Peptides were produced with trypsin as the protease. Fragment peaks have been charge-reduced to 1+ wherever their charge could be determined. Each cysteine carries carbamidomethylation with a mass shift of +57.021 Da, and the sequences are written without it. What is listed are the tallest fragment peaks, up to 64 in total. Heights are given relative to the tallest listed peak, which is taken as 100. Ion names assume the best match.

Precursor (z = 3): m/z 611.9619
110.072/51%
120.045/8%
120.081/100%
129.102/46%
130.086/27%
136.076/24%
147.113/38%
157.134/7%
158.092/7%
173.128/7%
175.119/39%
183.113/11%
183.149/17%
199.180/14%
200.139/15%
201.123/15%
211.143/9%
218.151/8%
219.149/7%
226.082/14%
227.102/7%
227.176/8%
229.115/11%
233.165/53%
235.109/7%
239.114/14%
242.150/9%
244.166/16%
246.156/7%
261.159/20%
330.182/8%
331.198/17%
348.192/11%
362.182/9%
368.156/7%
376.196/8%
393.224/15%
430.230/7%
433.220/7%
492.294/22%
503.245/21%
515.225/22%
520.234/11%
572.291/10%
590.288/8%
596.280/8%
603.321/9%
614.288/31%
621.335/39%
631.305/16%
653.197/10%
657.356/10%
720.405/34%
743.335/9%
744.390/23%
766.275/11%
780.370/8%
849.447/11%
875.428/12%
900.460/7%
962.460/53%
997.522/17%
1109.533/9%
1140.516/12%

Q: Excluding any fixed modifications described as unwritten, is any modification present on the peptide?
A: No.

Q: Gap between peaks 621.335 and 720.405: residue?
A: For a gap of 99.070, the match is valine (V), with residue mass 99.068.

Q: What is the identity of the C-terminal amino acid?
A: Arginine (R)

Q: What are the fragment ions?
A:
110.072  imm H
120.081  imm F
158.092  y1-NH3
175.119  y1
239.114  b2
246.156  y2
368.156  b3
376.196  y3-NH3
393.224  y3
492.294  y4
515.225  b4
596.280  b5-H2O
603.321  y5-H2O
614.288  b5
621.335  y5
720.405  y6
743.335  b6
849.447  y7

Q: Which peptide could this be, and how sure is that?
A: HTEFVENQEVEVFAR, 0.99

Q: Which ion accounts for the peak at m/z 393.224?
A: The ion y3 accounts for m/z 393.224: the last 3 residues (FAR), charge 1+.

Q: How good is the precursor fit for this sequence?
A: Theoretical m/z = 611.9637, thus error = -3.0 ppm.

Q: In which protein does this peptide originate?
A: RNA-binding protein FXR1 isoform X1 (LOC118269983, A0A9R0D685, Spodoptera frugiperda), residues 57 to 71 (other genes whose proteins hold it: 1).